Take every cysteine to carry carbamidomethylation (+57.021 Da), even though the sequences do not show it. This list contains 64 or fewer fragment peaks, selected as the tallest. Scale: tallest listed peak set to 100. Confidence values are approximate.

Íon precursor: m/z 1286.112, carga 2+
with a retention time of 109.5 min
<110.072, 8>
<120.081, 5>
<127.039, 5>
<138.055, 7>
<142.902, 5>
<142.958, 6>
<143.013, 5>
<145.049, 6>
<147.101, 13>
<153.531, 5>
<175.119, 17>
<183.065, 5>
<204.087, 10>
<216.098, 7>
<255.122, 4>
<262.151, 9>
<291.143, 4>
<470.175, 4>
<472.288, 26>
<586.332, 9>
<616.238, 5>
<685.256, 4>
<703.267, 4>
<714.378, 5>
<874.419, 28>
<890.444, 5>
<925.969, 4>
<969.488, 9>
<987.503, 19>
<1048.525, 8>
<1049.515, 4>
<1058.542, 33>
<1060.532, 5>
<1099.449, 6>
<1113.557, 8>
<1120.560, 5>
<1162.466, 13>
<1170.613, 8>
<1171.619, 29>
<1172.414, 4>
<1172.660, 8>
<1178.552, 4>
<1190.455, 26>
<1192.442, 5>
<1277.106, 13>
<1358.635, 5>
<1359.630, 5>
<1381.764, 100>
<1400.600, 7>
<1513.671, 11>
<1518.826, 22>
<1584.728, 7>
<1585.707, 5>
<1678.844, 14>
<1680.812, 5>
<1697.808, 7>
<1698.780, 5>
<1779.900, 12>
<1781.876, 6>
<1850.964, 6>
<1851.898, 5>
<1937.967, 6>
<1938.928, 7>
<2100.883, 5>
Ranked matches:
  GASMESASATCHPLLAICQNPLSR: 99%
Bonds covered: 17 of 23; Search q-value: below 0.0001; Taxon: Chlamydomonas reinhardtii; Precursor neutral mass: 2570.209 Da
Peaks accounted for: imm. H 110.072 | y1 175.119 | b3 216.098 | y2 262.151 | y4 472.288 | y5 586.332 | b7-H2O 616.238 | b8-H2O 703.267 | y6 714.378 | y7 874.419 | y15++ 890.444 | y16++ 925.969 | y17++ 969.488 | y8 987.503 | y19++ 1048.525 | y9 1058.542 | a12 1162.466 | y10 1171.619 | y21++ 1178.552 | b12 1190.455 | p-H2O++ 1277.106 | y12 1381.764 | b14 1400.600 | b15 1513.671 | y13 1518.826 | b16 1584.728 | y14 1678.844 | b17 1697.808 | y15 1779.900 | y16 1850.964 | y17 1937.967

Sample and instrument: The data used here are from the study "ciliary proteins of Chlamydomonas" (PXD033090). Source species: Chlamydomonas reinhardtii. Sample conditions: strain: 21gr (CC-1690, mt+); genotype: wild type; material: cilia. Protein digestion was performed with trypsin. Precursors were fragmented using HCD; instrument: Q Exactive HF.